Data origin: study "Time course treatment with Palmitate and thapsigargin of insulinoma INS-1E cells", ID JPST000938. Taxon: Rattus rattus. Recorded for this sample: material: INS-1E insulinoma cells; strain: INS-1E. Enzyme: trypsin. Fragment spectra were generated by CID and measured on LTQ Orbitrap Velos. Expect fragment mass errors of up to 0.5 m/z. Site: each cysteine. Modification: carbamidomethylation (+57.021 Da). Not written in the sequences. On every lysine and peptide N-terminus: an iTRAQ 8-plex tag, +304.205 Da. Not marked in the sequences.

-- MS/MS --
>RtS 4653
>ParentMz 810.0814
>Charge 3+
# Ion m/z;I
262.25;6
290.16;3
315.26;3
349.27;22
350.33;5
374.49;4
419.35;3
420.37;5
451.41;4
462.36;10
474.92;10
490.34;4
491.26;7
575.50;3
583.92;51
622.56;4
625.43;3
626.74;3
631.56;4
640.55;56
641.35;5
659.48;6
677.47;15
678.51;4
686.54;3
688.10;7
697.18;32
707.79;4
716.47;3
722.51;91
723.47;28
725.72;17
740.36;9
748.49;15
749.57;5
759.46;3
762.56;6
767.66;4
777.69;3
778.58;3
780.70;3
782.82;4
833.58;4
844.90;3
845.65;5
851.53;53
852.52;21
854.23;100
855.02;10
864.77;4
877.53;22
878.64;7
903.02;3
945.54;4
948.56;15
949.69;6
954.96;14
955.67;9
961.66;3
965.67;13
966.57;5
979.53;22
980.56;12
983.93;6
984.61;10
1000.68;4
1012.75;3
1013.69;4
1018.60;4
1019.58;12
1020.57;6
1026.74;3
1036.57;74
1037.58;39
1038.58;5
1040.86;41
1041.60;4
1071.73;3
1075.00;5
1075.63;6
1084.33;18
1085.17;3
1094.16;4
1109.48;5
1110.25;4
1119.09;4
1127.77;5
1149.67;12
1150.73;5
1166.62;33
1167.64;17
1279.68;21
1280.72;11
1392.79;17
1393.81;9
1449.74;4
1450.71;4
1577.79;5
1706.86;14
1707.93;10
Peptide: DASVAEAW[Dioxidation]LLGQEPYLSSR
Conf.: 90%
PTMs: dioxidation on W8
Calculated monoisotopic mass: 2427.2225 Da
Precursor mass error: -0.0 ppm
Share of listed intensity explained: 81%
Backbone bonds with an ion: 17 of 18
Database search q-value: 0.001
From protein: Spectrin beta chain (Sptbn1, A6JQC5)
Measured neutral mass: 2427.222 Da
Interpreted peaks:
- y2, 262.25
- y3, 349.27
- y3 13C, 350.33
- b1, 420.37
- y4, 462.36
- b7++, 474.92
- y8++, 490.34
- b2, 491.26
- y10++, 575.50
- b8++, 583.92
- y5, 625.43
- b9++, 640.55
- b4-H2O, 659.48
- b4, 677.47
- b4 13C, 678.51
- b10++, 697.18
- b11-H2O++, 716.47
- y6, 722.51
- y6 13C, 723.47
- b11++, 725.72
- b5, 748.49
- b5 13C, 749.57
- y7, 851.53
- y7 13C, 852.52
- b13++, 854.23
- b6, 877.53
- b6 13C, 878.64
- b7, 948.56
- b7 13C, 949.69
- y8, 979.53
- y8 13C, 980.56
- y9-H2O, 1018.60
- y9-NH3, 1019.58
- y9-NH3 13C, 1020.57
- y9, 1036.57
- y9 13C, 1037.58
- b16++, 1040.86
- b17++, 1084.33
- b18++, 1127.77
- y10, 1149.67
- y10 13C, 1150.73
- b8, 1166.62
- b8 13C, 1167.64
- b9, 1279.68
- b9 13C, 1280.72
- b10, 1392.79
- b10 13C, 1393.81
- b11, 1449.74
- b11 13C, 1450.71
- b12, 1577.79
- b13, 1706.86
- b13 13C, 1707.93